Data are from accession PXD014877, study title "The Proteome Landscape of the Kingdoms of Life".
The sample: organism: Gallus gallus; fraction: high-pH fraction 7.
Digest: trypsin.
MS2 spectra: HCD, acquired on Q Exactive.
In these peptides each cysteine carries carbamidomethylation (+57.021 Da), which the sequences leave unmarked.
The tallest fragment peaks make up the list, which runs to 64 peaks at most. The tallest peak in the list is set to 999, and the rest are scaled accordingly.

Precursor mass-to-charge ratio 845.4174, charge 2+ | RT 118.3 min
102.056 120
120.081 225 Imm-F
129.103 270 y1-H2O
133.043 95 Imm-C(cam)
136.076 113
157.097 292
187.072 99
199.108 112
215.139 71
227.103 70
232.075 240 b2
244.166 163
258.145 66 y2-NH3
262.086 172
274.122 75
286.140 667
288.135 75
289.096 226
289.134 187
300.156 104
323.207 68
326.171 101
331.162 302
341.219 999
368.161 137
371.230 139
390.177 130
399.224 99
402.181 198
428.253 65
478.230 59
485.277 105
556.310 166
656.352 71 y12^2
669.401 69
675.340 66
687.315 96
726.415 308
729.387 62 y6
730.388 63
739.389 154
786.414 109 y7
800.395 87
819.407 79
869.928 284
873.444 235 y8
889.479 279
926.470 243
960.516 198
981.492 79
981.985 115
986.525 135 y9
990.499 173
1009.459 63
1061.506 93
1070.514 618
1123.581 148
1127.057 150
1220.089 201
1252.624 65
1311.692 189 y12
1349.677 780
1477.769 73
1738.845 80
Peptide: ACFPDIISGPQQTQK
Probability: 90%
Bonds covered: 6 of 14 | Residues the ladder does not order: A1-C2, P4-I6, P10-K15